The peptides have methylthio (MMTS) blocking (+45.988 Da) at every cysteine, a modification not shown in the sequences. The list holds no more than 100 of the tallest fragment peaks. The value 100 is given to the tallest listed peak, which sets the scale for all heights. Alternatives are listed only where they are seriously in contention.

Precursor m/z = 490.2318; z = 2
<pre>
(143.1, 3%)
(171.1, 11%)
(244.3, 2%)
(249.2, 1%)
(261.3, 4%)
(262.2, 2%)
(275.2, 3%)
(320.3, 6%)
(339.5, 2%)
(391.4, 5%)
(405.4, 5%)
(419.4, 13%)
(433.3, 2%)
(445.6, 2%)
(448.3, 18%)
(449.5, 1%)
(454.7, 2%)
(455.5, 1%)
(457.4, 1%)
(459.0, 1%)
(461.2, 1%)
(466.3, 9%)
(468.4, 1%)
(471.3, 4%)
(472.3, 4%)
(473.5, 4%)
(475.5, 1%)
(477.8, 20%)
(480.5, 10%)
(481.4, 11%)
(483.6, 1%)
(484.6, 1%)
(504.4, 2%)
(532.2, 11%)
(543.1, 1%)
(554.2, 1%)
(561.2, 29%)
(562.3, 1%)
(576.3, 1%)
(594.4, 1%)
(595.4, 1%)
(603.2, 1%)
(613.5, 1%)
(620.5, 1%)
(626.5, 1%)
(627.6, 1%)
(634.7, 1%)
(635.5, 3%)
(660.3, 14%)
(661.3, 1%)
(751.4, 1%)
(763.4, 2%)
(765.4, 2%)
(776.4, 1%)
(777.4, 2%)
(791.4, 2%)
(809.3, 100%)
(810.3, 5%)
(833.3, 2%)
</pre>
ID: AVCVLN[Deamidated]GEK
Confidence: 0.95
PTMs: deamidation on N6
Chemical formula: C40H70N10O14S2
Cleavages seen: 6 of 8
Source protein: Superoxide dismutase [Cu-Zn] (SOD1, E3VSS4)
Location: 7-15
Species: Bemisia tabaci
Neutral mass: 978.449 Da
Order not shown by the fragments: N6-E8
Fragment ions: 143.1 a2, 171.1 b2, 405.4 y7^2, 419.4 b4, 448.3 y4, 449.5 y4 iso1, 454.7 y8^2, 481.4 precursor-H2O^2, 532.2 b5, 561.2 y5, 562.3 y5 iso1, 660.3 y6, 661.3 y6 iso1, 809.3 y7, 810.3 y7 iso1, 833.3 b8

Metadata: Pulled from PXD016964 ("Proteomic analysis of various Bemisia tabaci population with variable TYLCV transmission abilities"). Species: Bemisia tabaci. Sample conditions: material: whole adult insects; medium: cotton seedlings. Protein digestion was performed with trypsin. What were the spectra measured on? LTQ Orbitrap Velos. Fragment m/z values are accurate only to about 0.5.